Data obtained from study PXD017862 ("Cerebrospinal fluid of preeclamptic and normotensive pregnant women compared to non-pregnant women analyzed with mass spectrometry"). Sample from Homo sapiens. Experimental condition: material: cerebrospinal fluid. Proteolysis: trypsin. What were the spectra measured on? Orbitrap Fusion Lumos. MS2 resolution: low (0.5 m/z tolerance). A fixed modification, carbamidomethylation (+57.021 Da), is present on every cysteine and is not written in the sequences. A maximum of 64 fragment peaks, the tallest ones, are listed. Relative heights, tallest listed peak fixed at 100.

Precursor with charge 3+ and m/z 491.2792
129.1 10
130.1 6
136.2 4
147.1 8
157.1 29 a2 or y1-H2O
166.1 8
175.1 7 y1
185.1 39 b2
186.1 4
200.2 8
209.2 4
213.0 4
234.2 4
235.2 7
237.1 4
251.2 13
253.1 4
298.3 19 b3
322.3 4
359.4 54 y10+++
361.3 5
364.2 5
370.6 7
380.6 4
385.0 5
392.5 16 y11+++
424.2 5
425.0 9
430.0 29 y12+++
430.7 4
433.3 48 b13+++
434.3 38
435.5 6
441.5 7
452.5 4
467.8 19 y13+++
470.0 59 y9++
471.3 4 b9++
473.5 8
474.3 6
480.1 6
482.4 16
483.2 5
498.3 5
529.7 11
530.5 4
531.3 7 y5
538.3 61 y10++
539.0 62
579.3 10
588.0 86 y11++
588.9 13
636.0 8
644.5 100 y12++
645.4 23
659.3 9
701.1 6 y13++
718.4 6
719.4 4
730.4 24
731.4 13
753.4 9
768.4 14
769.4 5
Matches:
1. ALLVHGGHRPSTAR - 0.99
Modifications: none
Formula: C63H106N24O17
Share of listed intensity explained: 56%
Bonds covered: 7 of 13
Source protein: Multiple epidermal growth factor-like domains protein 8 (MEGF8, Q7Z7M0)
Position in protein: 402-415
Species: Homo sapiens
Measured neutral mass: 1470.816 Da
Residues the ladder does not order: G6-R9, P10-A13